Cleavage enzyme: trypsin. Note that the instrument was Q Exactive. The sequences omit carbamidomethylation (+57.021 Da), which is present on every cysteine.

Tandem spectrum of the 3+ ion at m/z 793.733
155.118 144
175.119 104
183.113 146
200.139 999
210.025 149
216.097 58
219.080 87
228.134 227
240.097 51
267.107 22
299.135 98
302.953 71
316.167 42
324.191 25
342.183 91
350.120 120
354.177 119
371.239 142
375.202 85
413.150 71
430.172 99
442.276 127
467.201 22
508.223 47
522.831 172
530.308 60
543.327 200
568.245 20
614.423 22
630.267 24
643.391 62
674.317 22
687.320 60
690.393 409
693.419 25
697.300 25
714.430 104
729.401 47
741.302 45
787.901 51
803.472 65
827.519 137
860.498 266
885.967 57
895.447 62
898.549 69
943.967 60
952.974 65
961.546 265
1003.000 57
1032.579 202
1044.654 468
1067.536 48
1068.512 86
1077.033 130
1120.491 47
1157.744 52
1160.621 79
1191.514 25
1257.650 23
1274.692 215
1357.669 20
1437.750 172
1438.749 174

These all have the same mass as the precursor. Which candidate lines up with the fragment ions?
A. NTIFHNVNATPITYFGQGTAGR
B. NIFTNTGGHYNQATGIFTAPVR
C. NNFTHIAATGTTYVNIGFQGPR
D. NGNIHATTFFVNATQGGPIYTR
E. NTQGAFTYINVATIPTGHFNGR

Candidate B. The number of matched b and y ions is 2 for A, 18 for B, 1 for C, 1 for D and 4 for E.

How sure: almost certain, 99%
What each peak is: {"175.119": "y1", "200.139": "a2", "216.097": "internal TN", "228.134": "b2", "371.239": "y3", "375.202": "b3", "442.276": "y4", "543.327": "y5", "674.317": "b12²⁺", "690.393": "y6", "787.901": "y14²⁺", "803.472": "y7", "860.498": "y8", "895.447": "y17²⁺", "943.967": "y18-NH3²⁺", "961.546": "y9", "1003.000": "y19²⁺", "1032.579": "y10", "1067.536": "y20-H2O²⁺", "1160.621": "y11", "1257.650": "y12-NH3", "1274.692": "y12", "1437.750": "y13", "1438.749": "y13 iso1"}
Looks chimeric with: SNPMLPPHVVLAIAK (2+, m/z 793.96): b3 299.135, b4 430.172, y6 614.423, y10 1044.654, y11 1157.744